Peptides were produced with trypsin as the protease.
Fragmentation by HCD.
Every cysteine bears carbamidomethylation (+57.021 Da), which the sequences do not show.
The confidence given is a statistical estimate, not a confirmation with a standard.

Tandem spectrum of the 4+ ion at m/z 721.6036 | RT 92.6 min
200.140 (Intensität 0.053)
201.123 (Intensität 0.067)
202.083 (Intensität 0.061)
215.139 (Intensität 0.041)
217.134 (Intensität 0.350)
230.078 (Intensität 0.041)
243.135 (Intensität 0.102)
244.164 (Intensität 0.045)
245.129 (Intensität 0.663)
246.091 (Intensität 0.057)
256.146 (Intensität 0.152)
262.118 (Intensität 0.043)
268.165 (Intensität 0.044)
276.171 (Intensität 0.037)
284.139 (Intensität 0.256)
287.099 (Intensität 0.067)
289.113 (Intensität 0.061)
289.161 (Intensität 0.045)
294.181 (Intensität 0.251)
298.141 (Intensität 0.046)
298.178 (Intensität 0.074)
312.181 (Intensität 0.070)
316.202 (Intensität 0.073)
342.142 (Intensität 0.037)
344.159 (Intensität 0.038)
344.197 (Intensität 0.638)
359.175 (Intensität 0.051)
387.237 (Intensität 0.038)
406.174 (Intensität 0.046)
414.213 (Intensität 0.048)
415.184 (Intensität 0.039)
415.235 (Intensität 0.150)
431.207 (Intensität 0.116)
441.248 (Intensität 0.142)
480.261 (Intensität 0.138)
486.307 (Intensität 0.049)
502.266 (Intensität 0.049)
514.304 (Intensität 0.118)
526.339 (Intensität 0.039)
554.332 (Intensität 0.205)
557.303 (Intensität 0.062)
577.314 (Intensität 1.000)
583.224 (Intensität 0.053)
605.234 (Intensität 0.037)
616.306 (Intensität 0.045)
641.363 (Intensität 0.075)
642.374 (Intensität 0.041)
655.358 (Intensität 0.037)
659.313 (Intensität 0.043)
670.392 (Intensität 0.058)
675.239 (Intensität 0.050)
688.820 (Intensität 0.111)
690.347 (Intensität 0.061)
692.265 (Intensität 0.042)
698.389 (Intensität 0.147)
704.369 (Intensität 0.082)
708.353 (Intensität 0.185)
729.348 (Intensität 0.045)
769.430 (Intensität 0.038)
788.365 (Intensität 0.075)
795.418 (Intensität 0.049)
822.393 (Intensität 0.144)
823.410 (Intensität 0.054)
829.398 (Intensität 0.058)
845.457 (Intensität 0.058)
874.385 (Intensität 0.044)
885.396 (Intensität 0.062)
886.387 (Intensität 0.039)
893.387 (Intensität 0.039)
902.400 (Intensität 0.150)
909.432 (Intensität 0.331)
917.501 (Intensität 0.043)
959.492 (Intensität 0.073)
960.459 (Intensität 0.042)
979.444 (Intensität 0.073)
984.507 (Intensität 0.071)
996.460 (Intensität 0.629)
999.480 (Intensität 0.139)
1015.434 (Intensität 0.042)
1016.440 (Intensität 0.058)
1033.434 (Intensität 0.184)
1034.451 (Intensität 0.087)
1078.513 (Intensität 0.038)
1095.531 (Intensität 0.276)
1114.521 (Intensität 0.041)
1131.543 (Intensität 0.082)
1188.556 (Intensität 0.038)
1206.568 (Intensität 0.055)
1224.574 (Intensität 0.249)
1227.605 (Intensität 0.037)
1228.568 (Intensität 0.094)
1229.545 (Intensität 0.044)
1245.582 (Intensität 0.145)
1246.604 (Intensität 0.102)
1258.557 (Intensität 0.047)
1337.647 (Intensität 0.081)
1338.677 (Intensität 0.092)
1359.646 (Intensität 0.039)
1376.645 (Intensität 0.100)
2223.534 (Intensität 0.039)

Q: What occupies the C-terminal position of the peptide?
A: Lysine [K].

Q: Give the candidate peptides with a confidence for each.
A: AVPFVPISGFNGDNMLEVSSNMPWFK (almost certain)

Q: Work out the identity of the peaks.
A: [(294.18, "y2+"), (480.26, "y3+"), (577.31, "y4+"), (289.16, "y4++"), (708.35, "y5+"), (822.39, "y6+"), (909.43, "y7+"), (996.46, "y8+"), (1095.53, "y9+"), (1224.57, "y10+"), (1337.65, "y11+"), (268.17, "b3+"), (415.24, "b4+"), (514.30, "b5+"), (276.17, "y2-H2O+"), (979.44, "y8-NH3+"), (1078.51, "y9-NH3+"), (1206.57, "y10-H2O+"), (387.24, "a4+"), (486.31, "a5+"), (287.10, "int NGD"), (289.11, "int SSN"), (298.18, "int PIS"), (344.20, "int VPF"), (359.18, "int NML"), (406.17, "int SGFN"), (415.18, "int MPW"), (431.21, "int PWF"), (441.25, "int PFVP"), (502.27, "int PISGF"), (554.33, "int PFVPI"), (616.31, "int PISGFN"), (641.36, "int PFVPIS")]

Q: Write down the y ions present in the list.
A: y2, y3, y4, y5, y6, y7, y8, y9, y10 and y11.